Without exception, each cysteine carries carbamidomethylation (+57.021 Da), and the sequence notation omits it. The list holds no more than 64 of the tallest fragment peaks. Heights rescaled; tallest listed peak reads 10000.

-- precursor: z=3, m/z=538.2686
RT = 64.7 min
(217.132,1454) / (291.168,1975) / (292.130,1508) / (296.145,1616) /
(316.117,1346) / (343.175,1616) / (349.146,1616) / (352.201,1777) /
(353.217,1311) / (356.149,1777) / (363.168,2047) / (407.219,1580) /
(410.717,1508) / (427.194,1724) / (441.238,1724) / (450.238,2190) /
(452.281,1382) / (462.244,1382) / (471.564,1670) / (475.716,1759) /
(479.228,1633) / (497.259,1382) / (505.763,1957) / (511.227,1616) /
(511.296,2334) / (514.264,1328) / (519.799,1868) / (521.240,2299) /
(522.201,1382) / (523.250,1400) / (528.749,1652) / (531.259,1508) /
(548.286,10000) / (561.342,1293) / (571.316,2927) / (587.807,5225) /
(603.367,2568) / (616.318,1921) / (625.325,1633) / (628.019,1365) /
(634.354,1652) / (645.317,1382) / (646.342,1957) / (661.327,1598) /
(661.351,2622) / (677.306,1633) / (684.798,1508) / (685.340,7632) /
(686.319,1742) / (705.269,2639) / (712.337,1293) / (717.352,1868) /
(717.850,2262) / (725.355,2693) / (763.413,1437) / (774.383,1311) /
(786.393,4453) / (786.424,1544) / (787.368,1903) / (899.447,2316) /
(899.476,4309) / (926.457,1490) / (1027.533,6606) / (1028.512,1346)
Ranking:
1) YQFFQLTHPFER: 99%
PTMs: none; Calculated mass: 1611.7834 Da; Mass error: +0.3 ppm; Explained intensity: 41%; Cleavages seen: 8 of 11; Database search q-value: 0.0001
Fragment assignments: 548.286 is y4 | 685.340 is y5 | 1027.533 is y8 | 587.807 is y9++ | 786.393 is y6 | 899.476 is y7 | 725.355 is y11++ | 450.238 is y7++ | 505.763 is y8-NH3++ | 352.201 is int. LTH | 441.238 is y7-H2O++ | 343.175 is y5++ | 511.227 is int. HPFE | 661.327 is y10++ | 292.130 is b2 | 531.259 is y4-NH3 | 514.264 is y8++

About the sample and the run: Taxonomy: Adineta vaga. The sample: material: whole animal soluble protein extract. The proteins were cleaved with trypsin. Measured on timsTOF Pro.